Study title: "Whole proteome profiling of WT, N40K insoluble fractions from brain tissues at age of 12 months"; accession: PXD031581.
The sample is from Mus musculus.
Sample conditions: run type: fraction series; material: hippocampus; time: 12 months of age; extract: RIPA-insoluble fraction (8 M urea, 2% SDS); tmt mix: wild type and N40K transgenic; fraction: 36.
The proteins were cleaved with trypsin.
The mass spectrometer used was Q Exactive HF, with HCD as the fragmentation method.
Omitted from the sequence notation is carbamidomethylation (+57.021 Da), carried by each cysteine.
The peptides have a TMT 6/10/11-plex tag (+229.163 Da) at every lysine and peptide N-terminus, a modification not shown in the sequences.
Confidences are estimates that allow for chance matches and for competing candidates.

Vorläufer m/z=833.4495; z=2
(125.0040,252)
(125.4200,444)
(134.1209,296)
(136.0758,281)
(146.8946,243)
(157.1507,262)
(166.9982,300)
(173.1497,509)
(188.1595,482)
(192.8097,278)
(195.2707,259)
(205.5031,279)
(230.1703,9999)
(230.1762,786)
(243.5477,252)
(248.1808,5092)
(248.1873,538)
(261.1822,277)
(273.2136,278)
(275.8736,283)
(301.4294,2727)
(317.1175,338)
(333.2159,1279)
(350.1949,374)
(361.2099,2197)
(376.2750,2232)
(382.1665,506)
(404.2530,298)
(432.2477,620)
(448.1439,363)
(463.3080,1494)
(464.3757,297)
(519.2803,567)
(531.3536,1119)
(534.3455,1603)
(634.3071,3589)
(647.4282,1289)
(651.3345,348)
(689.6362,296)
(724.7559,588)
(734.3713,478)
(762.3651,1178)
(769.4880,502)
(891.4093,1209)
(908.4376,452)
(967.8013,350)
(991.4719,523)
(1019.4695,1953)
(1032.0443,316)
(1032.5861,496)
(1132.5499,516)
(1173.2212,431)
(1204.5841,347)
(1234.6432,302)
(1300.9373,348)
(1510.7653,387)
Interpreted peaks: 230.1703 [tag ion], 333.2159 [a1], 361.2099 [b1], 376.2750 [y1], 404.2530 [a2], 432.2477 [b2], 463.3080 [y2], 519.2803 [b3], 534.3455 [y3], 634.3071 [b4], 647.4282 [y4], 734.3713 [a5], 762.3651 [b5], 891.4093 [b6], 991.4719 [a7], 1019.4695 [b7], 1032.5861 [y7], 1132.5499 [b8], 1234.6432 [y9]
Plausible peptides:
#1 MASDQEQLASK (confidence 0.99)
Modified residues: only the fixed ones
Theoretical neutral mass: 1664.8809 Da
Explained intensity: 60%
Bond coverage: 10 of 10
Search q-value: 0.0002
Protein: Trinucleotide repeat-containing gene 18 protein (Tnrc18, Q80WC3)
Residues the ladder does not order: none